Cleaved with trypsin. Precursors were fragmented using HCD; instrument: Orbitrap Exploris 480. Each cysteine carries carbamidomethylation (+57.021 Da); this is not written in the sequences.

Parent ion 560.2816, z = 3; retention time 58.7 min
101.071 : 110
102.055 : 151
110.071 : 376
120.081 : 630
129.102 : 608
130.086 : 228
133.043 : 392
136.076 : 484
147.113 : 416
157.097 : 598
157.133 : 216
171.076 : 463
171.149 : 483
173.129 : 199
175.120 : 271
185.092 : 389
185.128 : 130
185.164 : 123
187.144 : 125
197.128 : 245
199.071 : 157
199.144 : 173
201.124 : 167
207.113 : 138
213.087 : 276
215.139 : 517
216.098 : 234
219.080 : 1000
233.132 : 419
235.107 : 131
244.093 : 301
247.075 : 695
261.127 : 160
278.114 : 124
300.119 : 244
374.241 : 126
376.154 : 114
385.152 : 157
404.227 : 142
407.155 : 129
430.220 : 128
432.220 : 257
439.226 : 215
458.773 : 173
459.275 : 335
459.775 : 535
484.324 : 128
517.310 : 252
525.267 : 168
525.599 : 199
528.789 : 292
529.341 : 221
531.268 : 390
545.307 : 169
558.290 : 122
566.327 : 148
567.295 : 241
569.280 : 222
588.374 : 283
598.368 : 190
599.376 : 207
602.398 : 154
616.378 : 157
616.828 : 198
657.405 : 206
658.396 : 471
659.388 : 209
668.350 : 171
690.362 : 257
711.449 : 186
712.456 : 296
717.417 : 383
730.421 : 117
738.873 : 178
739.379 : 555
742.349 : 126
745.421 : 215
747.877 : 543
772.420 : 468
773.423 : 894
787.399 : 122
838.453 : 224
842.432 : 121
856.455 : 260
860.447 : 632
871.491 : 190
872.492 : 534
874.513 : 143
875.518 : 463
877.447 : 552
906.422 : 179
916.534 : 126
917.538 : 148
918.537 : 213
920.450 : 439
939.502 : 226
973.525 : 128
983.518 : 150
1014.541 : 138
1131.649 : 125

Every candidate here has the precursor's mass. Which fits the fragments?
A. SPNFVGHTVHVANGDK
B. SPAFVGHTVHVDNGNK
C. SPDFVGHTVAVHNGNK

C

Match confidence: 0.99
Fragment matches:
  110.071 H immonium
  120.081 F immonium
  129.102 y1-H2O
  130.086 y1-NH3
  147.113 y1
  157.097 a2
  185.092 b2
  300.119 b3
  432.220 y4
  531.268 y15 3+
  558.290 y11-H2O 2+
  567.295 y11 2+
  569.280 y5
  616.828 y12 2+
  668.350 y6
  690.362 y13 2+
  738.873 y14-H2O 2+
  739.379 y7
  747.877 y14 2+
  787.399 y15-H2O 2+
  838.453 y8
  939.502 y9